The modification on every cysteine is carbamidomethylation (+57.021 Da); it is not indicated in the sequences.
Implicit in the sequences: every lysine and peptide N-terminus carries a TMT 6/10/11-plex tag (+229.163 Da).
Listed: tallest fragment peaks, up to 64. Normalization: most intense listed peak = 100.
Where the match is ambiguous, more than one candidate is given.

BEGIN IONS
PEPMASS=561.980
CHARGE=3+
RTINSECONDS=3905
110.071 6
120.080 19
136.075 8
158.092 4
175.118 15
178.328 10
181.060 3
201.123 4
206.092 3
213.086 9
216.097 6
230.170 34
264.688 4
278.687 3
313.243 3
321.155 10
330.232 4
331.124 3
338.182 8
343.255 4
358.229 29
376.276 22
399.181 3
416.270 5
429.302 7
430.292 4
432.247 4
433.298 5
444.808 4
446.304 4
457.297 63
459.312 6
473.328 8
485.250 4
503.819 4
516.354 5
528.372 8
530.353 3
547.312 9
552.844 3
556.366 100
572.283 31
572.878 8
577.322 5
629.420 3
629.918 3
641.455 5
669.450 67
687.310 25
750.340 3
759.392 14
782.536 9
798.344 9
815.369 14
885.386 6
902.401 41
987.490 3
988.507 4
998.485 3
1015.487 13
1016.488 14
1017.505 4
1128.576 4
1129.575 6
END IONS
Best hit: QVVILSQDSFYR
How sure: 99%
Runners-up: none found
Modifications: only the fixed ones
Calculated monoisotopic mass: 1682.9195 Da
Explained intensity: 74%
Source protein: Uridine-cytidine kinase 2 (UCK2, Q9BZX2)
Protein positions: 55-66
Measured neutral mass: 1682.918 Da
Order not fixed by the main ion series: none
Annotation: 120.08 = imm F, 136.08 = imm Y, 158.09 = y1-NH3, 175.12 = y1, 201.12 = LS internal, 216.10 = SQ internal, 230.17 = cleaved tag, 321.16 = y2-NH3, 330.23 = a1, 331.12 = SQD internal, 338.18 = y2, 358.23 = b1, 399.18 = y6-H2O++, 429.30 = a2, 457.30 = b2, 485.25 = y3, 528.37 = a3, 556.37 = b3, 572.28 = y4, 641.46 = a4, 669.45 = b4, 687.31 = y5, 782.54 = b5, 798.34 = y6-NH3, 815.37 = y6, 902.40 = y7, 1015.49 = y8, 1016.49 = y8 isotope, 1128.58 = y9

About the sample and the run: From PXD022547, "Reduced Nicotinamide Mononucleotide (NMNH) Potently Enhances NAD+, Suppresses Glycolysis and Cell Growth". Biological source: Homo sapiens. Recorded for this sample: material: cultured cells. Cleaved with trypsin. The instrument was Orbitrap Fusion Lumos, and the fragmentation method was HCD.